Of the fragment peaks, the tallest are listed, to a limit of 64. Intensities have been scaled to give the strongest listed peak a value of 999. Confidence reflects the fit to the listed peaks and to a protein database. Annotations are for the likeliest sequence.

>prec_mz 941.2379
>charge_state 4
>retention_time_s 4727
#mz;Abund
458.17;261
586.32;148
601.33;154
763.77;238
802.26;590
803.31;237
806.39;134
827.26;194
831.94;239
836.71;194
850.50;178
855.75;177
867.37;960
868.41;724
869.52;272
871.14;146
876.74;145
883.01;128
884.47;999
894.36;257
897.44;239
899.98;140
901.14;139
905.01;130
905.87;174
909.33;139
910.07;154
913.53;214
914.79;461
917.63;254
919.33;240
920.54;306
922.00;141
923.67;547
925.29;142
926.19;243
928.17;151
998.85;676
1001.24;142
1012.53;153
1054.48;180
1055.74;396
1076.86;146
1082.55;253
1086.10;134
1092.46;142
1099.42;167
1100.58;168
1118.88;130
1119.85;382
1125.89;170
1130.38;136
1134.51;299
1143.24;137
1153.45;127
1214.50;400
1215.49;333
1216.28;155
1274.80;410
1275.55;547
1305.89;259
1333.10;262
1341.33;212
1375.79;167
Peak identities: 867.37 = y8; 998.85 = y19²⁺; 802.26 = b7; 1274.80 = y24²⁺; 1214.50 = b11; 1215.49 = b11+i; 458.17 = y4; 1082.55 = y10; 919.33 = y17²⁺; 803.31 = b7+i; 1099.42 = b10; 1375.79 = y26²⁺; 1012.53 = b9; 586.32 = y5; 1076.86 = b20²⁺; 1153.45 = y11
Matches:
- [TMT6plex]-TAGAQGSPLSDPDVQITGNNIMLVASQPALQGPER, fairly confident, 90%
Mods: a TMT 6/10/11-plex tag on the N-terminus; Calculated monoisotopic mass: 3760.9257 Da; Error: -0.8 ppm; Matched intensity: 31%; Cleavages seen: 12 of 34; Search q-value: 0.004; Neutral mass: 3760.922 Da; Cleavage: one end was not made by the enzyme; Residues the ladder does not order: T1-S7, P8-L9, P12-I16, T17-G18, I21-V24, S26-Q27, P28-L30, G32-R35

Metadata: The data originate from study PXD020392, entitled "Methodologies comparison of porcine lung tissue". The sample is from Sus scrofa domesticus. The study compares lung proteomes of control pigs and pigs that breathed hydrogen sulfide, using this as a test case for MS2, SPS-MS3 and real-time-search MS3 acquisition of TMT-labelled peptides. All conditions are pooled in one TMT 11-plex, so each run holds a mix of control and H2S samples and differs only in acquisition method. Recorded for this sample: material: lung tissue; tmt mix: control and hydrogen sulfide inhalation lung samples; fraction: fraction 4. Protease for the digest: trypsin. The instrument was Orbitrap Fusion Lumos, and the fragmentation method was CID. Fragment m/z values are accurate only to about 0.5.